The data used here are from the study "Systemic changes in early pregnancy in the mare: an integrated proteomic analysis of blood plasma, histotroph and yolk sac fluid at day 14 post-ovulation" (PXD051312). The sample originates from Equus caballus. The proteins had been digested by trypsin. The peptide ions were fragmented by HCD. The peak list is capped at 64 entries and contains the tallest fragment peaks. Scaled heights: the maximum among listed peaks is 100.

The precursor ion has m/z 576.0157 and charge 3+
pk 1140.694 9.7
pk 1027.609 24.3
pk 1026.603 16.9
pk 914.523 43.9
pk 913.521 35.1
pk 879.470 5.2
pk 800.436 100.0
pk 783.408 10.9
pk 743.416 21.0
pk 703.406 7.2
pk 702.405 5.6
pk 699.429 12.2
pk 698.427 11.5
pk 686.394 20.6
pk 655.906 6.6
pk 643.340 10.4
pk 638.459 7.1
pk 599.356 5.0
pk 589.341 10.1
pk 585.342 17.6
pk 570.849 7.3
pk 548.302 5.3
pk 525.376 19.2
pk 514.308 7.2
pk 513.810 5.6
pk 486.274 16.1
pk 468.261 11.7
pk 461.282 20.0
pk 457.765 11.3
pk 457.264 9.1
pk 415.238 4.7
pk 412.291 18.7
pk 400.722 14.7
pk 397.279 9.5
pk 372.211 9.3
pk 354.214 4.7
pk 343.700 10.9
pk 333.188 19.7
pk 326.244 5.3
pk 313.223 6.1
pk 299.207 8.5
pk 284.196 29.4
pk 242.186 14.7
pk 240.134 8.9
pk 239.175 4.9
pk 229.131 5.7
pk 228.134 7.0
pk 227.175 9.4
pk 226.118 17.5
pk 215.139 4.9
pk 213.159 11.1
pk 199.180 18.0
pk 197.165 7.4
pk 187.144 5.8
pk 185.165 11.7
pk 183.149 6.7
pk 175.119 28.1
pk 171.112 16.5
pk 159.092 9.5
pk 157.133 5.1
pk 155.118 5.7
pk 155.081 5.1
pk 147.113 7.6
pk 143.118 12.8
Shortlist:
* MMALLLAGLLLPGTLAK, 0.90
Formula: C80H144N18O19S2; Precursor mass error: -2.5 ppm; Matched intensity: 11%; Source protein: Corneodesmosin (CDSN, A0A3Q2GWT4); Location: 17-33; Organism: Equus caballus; Observed mass: 1725.025 Da
Matched peaks: 147.113 y1, 313.223 y3-H2O, 914.523 b9, 1027.609 b10, 1140.694 b11